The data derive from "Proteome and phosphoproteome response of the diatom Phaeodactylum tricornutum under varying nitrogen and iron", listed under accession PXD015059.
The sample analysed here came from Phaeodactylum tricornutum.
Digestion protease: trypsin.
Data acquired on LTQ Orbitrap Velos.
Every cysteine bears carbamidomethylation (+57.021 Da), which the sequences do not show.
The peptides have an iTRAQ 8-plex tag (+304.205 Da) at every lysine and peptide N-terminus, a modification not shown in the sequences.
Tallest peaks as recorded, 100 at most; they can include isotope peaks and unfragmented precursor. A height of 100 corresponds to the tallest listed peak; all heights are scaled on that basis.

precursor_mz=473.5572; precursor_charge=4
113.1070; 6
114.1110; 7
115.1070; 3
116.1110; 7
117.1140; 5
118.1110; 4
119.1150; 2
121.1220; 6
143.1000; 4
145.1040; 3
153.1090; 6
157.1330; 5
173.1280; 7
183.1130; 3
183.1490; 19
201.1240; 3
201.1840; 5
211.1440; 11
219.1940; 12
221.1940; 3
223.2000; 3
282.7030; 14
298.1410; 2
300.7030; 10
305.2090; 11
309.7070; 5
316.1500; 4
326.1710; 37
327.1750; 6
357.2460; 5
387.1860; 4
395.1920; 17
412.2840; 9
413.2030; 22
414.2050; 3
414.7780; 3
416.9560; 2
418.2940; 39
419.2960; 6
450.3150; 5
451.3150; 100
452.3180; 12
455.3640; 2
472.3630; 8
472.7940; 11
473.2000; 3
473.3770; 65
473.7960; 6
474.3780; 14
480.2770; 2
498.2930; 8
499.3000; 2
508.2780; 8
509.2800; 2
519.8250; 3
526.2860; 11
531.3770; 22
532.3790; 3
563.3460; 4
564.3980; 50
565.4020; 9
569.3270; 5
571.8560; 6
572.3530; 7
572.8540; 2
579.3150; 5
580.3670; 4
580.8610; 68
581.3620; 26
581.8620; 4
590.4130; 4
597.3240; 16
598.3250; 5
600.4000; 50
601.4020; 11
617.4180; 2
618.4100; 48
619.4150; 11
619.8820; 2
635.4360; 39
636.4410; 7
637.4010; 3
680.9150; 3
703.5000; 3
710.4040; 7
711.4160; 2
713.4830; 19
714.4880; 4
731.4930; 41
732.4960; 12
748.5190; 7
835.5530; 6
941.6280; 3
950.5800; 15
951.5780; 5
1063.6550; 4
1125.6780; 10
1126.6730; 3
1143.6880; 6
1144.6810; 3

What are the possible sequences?
LLSIPLDSLALK, 0.99

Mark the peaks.
451.3150 y1+ | 564.3980 y2+ | 282.7030 y2++ | 635.4360 y3+ | 748.5190 y4+ | 835.5530 y5+ | 950.5800 y6+ | 1063.6550 y7+ | 580.8610 y8++ | 637.4010 y9++ | 680.9150 y10++ | 418.2940 b1+ | 531.3770 b2+ | 618.4100 b3+ | 731.4930 b4+ | 941.6280 b6+ | 1143.6880 b8+ | 309.7070 y3-NH3++ | 571.8560 y8-H2O++ | 600.4000 b3-H2O+ | 713.4830 b4-H2O+ | 1125.6780 b8-H2O+ | 590.4130 a3+ | 703.5000 a4+ | 173.1280 int. LS-CO | 183.1130 int. LS-H2O | 183.1490 int. IP-CO | 201.1240 int. LS | 211.1440 int. IP | 316.1500 int. LDS | 326.1710 int. PLD | 387.1860 int. DSLA | 413.2030 int. PLDS | 526.2860 int. PLDSL | 597.3240 int. PLDSLA | 305.2090 tag ion | 113.1070 reporter | 114.1110 reporter | 115.1070 reporter | 116.1110 reporter | 117.1140 reporter | 118.1110 reporter | 119.1150 reporter | 121.1220 reporter | 327.1750 int. PLD 13C | 414.2050 int. PLDS 13C | 419.2960 b1+ 13C | 452.3180 y1+ 13C | 532.3790 b2+ 13C | 565.4020 y2+ 13C | 572.3530 y8-H2O++ 13C | 572.8540 y8-H2O++ 13C2 | 581.3620 y8++ 13C | 581.8620 y8++ 13C2 | 598.3250 int. PLDSLA 13C | 601.4020 b3-H2O+ 13C | 619.4150 b3+ 13C | 636.4410 y3+ 13C | 714.4880 b4-H2O+ 13C | 732.4960 b4+ 13C | 951.5780 y6+ 13C | 1126.6730 b8-H2O+ 13C

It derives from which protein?
Vacuolar protein sorting-associated protein 35 (PHATR_43830, B5Y4G7), residues 810 to 821.